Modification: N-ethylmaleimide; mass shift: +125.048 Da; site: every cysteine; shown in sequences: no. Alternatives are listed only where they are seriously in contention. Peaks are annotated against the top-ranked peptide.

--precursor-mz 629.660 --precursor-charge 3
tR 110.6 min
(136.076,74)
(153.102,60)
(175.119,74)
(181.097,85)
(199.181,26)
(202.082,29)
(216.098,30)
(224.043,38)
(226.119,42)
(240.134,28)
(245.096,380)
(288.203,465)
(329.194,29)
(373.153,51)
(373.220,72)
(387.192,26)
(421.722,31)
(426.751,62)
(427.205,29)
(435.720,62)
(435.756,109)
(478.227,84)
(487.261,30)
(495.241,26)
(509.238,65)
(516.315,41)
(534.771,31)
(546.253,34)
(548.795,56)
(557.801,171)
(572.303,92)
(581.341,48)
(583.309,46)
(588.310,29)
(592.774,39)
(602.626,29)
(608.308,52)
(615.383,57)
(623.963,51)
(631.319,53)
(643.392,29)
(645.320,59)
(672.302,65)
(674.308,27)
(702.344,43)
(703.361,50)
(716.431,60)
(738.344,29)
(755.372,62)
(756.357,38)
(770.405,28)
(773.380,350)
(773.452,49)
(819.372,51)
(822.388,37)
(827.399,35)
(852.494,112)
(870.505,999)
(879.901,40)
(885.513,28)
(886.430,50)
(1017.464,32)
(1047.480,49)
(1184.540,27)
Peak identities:
y1	175.12
y2	288.20
y4	516.32
y5	615.38
y6	716.43
y7	773.45
y8	870.51
y8++	435.76
y10++	557.80
b2	202.08
b5	546.25
b6	645.32
b7	702.34
b8	773.38
b8++	387.19
b9++	435.72
b10	1017.46
b10++	509.24
y8-H2O	852.49
y8-H2O++	426.75
y10-H2O++	548.80
b8-H2O	755.37
b8-NH3	756.36
b9-NH3++	427.21
internal GAP	226.12
internal PM(+15.99)	245.10
internal GAPM(+15.99)	373.15
internal PGTVID	583.31
Proposed peptide: SNKSEVGAPM(+15.99)PGTVIDIR, probability 0.99
Modified residues: oxidation on M10; Matched intensity: 69%; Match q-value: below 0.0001

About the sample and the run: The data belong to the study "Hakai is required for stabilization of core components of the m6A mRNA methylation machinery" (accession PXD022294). The sample comes from Drosophila melanogaster. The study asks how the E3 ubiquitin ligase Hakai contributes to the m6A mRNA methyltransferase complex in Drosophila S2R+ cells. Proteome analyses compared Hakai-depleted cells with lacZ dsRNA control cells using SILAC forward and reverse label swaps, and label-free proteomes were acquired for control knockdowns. Sample conditions: strain: S2R+; material: cells; genotype: control knockdown (lacZ dsRNA). Protein digestion was performed with trypsin. These are HCD spectra acquired on Q Exactive Plus.